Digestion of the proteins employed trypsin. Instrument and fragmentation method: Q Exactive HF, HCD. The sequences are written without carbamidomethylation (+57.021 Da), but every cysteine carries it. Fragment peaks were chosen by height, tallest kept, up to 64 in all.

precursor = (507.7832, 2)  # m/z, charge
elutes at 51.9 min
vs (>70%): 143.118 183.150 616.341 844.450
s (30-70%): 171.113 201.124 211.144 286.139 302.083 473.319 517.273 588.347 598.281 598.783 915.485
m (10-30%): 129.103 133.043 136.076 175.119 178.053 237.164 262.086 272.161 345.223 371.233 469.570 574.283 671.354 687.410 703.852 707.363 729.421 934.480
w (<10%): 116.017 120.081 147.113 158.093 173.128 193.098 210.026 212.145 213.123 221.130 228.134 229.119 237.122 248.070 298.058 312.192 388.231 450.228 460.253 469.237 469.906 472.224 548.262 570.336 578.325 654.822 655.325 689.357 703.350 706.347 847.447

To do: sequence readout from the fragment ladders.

Precursor: m/z 507.7832; charge: 2+; neutral mass: 1013.552 Da.

The y series goes from the C-terminus, and its starting value is water plus a proton (19.018):
y1 175.119: +156.101 = R
y3 388.231: +213.112 = a gap that could be G + R, or N + V
y4 517.273: +129.042 = E
y5 616.341: +99.068 = V
y6 729.421: +113.080 = L/I
y7 844.450: +115.029 = D
y8 915.485: +71.035 = A
MH+ exceeds the last y ion by 99.07, corresponding to V

b ladder, starting at 1.007 for a proton, read from the N-terminus:
b2 171.113: +170.106 = a gap that could be A + V, or G + L/I
b3 286.139: +115.026 = D

That gives VADLVE[213.112]R; these steps do not settle the rest. Read L as L or I.

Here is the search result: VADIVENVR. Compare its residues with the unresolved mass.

213.112: NV, 213.111 by calculation
The peptide's calculated mass is 1013.551 Da.

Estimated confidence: very strong
Identified fragments:
  143.118 a2
  158.093 y1-NH3
  171.113 b2
  175.119 y1
  286.139 b3
  388.231 y3
  517.273 y4
  616.341 y5
  729.421 y6
  844.450 y7
  915.485 y8